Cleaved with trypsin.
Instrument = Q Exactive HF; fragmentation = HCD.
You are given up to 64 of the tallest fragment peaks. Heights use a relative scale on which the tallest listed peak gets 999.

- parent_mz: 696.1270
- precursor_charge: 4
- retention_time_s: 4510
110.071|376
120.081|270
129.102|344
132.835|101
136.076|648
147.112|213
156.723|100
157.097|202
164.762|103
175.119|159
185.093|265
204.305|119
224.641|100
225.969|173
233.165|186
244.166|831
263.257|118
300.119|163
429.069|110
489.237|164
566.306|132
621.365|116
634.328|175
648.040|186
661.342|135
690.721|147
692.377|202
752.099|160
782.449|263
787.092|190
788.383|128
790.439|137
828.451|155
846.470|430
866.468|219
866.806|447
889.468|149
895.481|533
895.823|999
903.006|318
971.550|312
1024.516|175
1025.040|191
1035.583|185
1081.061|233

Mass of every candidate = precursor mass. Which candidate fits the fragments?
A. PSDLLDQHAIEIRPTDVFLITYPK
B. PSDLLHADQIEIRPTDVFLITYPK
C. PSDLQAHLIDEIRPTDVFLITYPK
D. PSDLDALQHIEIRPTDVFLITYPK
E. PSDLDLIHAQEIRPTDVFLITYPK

Candidate D: PSDLDALQHIEIRPTDVFLITYPK. Matches (b and y ions) = 14 for A, 14 for B, 12 for C, 19 for D and 13 for E.

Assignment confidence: 0.99
Peak labels: 110.071 -> immonium H, 120.081 -> immonium F, 129.102 -> y1-H2O, 136.076 -> immonium Y, 147.112 -> y1, 157.097 -> a2, 185.093 -> b2, 244.166 -> y2, 300.119 -> b3, 489.237 -> b9++, 621.365 -> y5, 634.328 -> b17+++, 648.040 -> y16+++, 690.721 -> y17+++, 752.099 -> y19+++, 790.439 -> y20+++, 846.470 -> y14++, 866.468 -> y22+++, 866.806 -> y22+++ isotope, 895.481 -> y23+++, 895.823 -> y23+++ isotope, 903.006 -> y15++, 971.550 -> y16++, 1024.516 -> b18++, 1035.583 -> y17++, 1081.061 -> b19++